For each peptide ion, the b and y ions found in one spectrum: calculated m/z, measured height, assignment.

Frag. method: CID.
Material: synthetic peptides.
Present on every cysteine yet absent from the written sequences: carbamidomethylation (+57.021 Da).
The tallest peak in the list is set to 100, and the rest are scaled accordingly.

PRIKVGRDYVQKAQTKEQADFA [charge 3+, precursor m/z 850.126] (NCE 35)
    254.16 1 b2
    297.71 1 b5(2+)
    326.22 1 b6(2+)
    367.25 1 b3
    404.70 3 y7(2+)
    423.19 1 y4
    461.78 13 b8(2+)
    495.34 1 b4
    519.25 1 y9(2+)
    543.31 2 b9(2+)
    551.25 1 y5
    592.85 4 b10(2+)
    594.41 1 b5
    651.43 1 b6
    656.88 10 b11(2+)
    680.29 1 y6
    720.93 20 b12(2+)
    732.38 1 y13(2+)
    756.44 10 b13(2+)
    807.53 3 b7
    808.38 13 y7
    813.91 4 y14(2+)
    820.47 100 b14(2+)
    871.00 3 b15(2+)
    871.42 3 y15(2+)
    909.43 4 y8
    922.56 2 b8
    935.04 23 b16(2+)
    949.47 1 y16(2+)
    999.57 23 b17(2+)
    1027.52 1 y18(2+)
    1037.49 3 y9
    1085.62 1 b9
    1091.57 1 y19(2+)
    1108.53 4 y10
    1148.11 6 y20(2+)
    1156.63 4 b20(2+)
    1184.69 1 b10
    1236.62 1 y11
    1364.68 1 y12
    1463.75 1 y13
    1626.81 2 y14
    1639.94 1 b14

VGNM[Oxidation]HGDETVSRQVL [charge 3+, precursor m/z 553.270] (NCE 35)
    157.10 1 b2
    231.17 3 y2
    258.17 1 y4(2+)
    278.12 1 b5(2+)
    301.68 1 y5(2+)
    306.63 1 b6(2+)
    359.23 1 y3
    364.15 1 b7(2+)
    401.74 4 y7(2+)
    418.18 1 b4
    515.33 18 y4
    523.78 1 y9(2+)
    555.23 1 b5
    572.24 4 b11(2+)
    602.36 96 y5
    612.26 2 b6
    620.82 2 y11(2+)
    650.29 8 b12(2+)
    694.34 1 y12(2+)
    701.43 27 y6
    714.32 69 b13(2+)
    727.28 5 b7
    751.36 8 y13(2+)
    763.85 100 b14(2+)
    779.87 14 y14(2+)
    802.48 8 y7
    856.33 7 b8
    931.52 2 y8
    957.37 11 b9
    1046.55 1 y9
    1056.44 1 b10
    1103.57 1 y10
    1143.47 1 b11
    1240.63 1 y11
    1299.57 1 b12

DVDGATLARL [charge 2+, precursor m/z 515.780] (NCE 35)
    215.10 26 b2
    287.19 1 y5(2+)
    288.20 21 y2
    322.71 1 y6(2+)
    330.13 11 b3
    351.22 1 y7(2+)
    359.24 42 y3
    387.15 5 b4
    408.73 14 y8(2+)
    450.23 100 b9(2+)
    458.19 41 b5
    458.27 41 y9(2+)
    472.32 29 y4
    559.24 15 b6
    573.37 72 y5
    644.41 12 y6
    672.32 18 b7
    701.43 22 y7
    743.36 14 b8
    816.46 89 y8
    899.46 20 b9
    915.53 1 y9

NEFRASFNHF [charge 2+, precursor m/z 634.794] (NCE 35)
    244.09 2 b2
    303.15 10 y2
    309.65 1 b5(2+)
    326.15 1 y5(2+)
    353.17 1 b6(2+)
    391.16 2 b3
    417.19 3 y3
    439.72 4 y7(2+)
    513.25 25 y8(2+)
    547.26 7 b4
    552.25 100 b9(2+)
    577.77 3 y9(2+)
    618.30 34 b5
    651.29 2 y5
    705.33 3 b6
    722.33 4 y6
    852.40 8 b7
    878.43 2 y7
    966.44 32 b8
    1025.50 3 y8
    1103.50 4 b9

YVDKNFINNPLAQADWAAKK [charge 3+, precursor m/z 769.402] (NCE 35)
    253.63 1 b4(2+)
    263.14 5 b2
    275.21 4 y2
    302.18 2 y5(2+)
    310.66 2 b5(2+)
    346.24 5 y3
    378.17 6 b3
    384.19 1 b6(2+)
    395.22 4 y7(2+)
    417.28 5 y4
    459.25 4 y8(2+)
    494.76 7 y9(2+)
    506.26 7 b4
    551.31 4 y10(2+)
    554.77 13 b9(2+)
    599.83 53 y11(2+)
    603.30 80 b10(2+)
    603.36 80 y5
    620.30 14 b5
    656.85 17 y12(2+)
    659.84 12 b11(2+)
    695.36 13 b12(2+)
    713.88 23 y13(2+)
    718.39 33 y6
    759.39 5 b13(2+)
    789.43 43 y7
    794.91 8 b14(2+)
    843.95 48 y15(2+)
    852.42 34 b15(2+)
    880.46 29 b7
    900.97 64 y16(2+)
    917.48 47 y8
    945.46 8 b16(2+)
    965.02 31 y17(2+)
    988.52 100 y9
    994.50 21 b8
    1016.50 8 b18(2+)
    1022.53 80 y18(2+)
    1072.07 6 y19(2+)
    1080.55 13 b19(2+)
    1101.61 14 y10
    1108.54 30 b9
    1198.66 26 y11
    1205.59 4 b10
    1312.70 3 y12
    1318.68 5 b11
    1389.72 4 b12
    1426.74 2 y13
    1517.77 1 b13
    1539.83 1 y14
    1703.84 1 b15
    1889.92 1 b16

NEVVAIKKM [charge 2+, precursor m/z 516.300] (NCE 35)
    150.06 5 y1
    244.09 57 b2
    260.17 1 y4(2+)
    278.15 26 y2
    343.16 93 b3
    345.22 2 y6(2+)
    394.76 12 y7(2+)
    406.25 34 y3
    441.77 36 b8(2+)
    442.23 22 b4
    459.28 8 y8(2+)
    519.33 1 y4
    590.37 60 y5
    626.35 21 b6
    689.44 100 y6
    754.45 6 b7
    788.51 67 y7
    882.54 23 b8
    917.55 1 y8

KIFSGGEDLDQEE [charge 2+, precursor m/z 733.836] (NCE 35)
    242.19 2 b2
    277.10 8 y2
    360.19 1 b7(2+)
    389.25 14 b3
    405.16 7 y3
    417.70 1 b8(2+)
    474.25 1 b9(2+)
    476.29 8 b4
    520.19 16 y4
    531.76 2 b10(2+)
    533.31 3 b5
    590.33 3 b6
    595.79 13 b11(2+)
    633.27 6 y5
    660.31 100 b12(2+)
    719.37 17 b7
    748.30 6 y6
    834.40 13 b8
    877.34 3 y7
    934.36 5 y8
    947.48 47 b9
    991.39 14 y9
    1062.51 33 b10
    1078.42 26 y10
    1190.57 41 b11
    1225.49 8 y11
    1319.61 9 b12
    1338.57 1 y12

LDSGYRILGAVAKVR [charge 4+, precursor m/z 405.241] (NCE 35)
    158.44 1 y4(3+)
    175.12 1 y1
    229.12 7 b2
    237.16 1 y4(2+)
    271.85 1 y8(3+)
    274.19 1 y2
    286.70 1 y5(2+)
    309.54 1 y9(3+)
    316.15 1 b3
    322.22 1 y6(2+)
    346.67 1 b6(2+)
    350.73 1 y7(2+)
    361.58 1 y10(3+)
    373.17 1 b4
    407.27 1 y8(2+)
    415.93 2 y11(3+)
    434.94 5 y12(3+)
    448.93 1 b13(3+)
    459.76 1 b8(2+)
    463.81 1 y9(2+)
    463.95 100 y13(3+)
    473.32 1 y4
    488.27 1 b9(2+)
    502.29 73 y14(3+)
    523.79 1 b10(2+)
    536.24 1 b5
    541.86 1 y10(2+)
    572.39 1 y5
    573.32 1 b11(2+)
    608.84 1 b12(2+)
    623.39 1 y11(2+)
    643.42 1 y6
    651.90 1 y12(2+)
    672.89 1 b13(2+)
    692.34 1 b6
    695.42 1 y13(2+)
    700.45 1 y7
    805.42 1 b7
    813.53 1 y8
    918.50 1 b8
    926.61 1 y9
    975.53 1 b9
    1046.56 1 b10

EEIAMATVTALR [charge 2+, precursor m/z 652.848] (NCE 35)
    259.09 8 b2
    288.20 9 y2
    359.24 21 y3
    366.22 1 y7(2+)
    372.18 8 b3
    431.74 1 y8(2+)
    443.21 8 b4
    460.29 53 y4
    467.26 1 y9(2+)
    523.80 9 y10(2+)
    559.36 30 y5
    574.25 16 b5
    588.33 1 y11(2+)
    645.29 2 b6
    660.40 62 y6
    731.44 100 y7
    746.34 7 b7
    845.41 11 b8
    862.48 44 y8
    933.52 41 y9
    946.46 10 b9
    1017.49 3 b10
    1046.60 14 y10
    1130.58 6 b11

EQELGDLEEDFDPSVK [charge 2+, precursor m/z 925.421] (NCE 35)
    333.21 2 y3
    387.15 3 b3
    430.27 84 y4
    500.24 3 b4
    533.24 1 y9(2+)
    545.29 28 y5
    557.26 2 b5
    672.28 7 b6
    675.81 2 y12(2+)
    692.36 21 y6
    732.35 14 y13(2+)
    785.37 14 b7
    796.87 17 y14(2+)
    807.39 43 y7
    860.90 3 y15(2+)
    914.41 11 b8
    936.43 60 y8
    1043.45 11 b9
    1065.47 92 y9
    1158.48 9 b10
    1178.56 56 y10
    1293.58 31 y11
    1305.55 15 b11
    1350.61 100 y12
    1420.58 56 b12
    1463.69 32 y13
    1517.63 1 b13
    1592.73 16 y14
    1604.66 2 b14
    1703.73 10 b15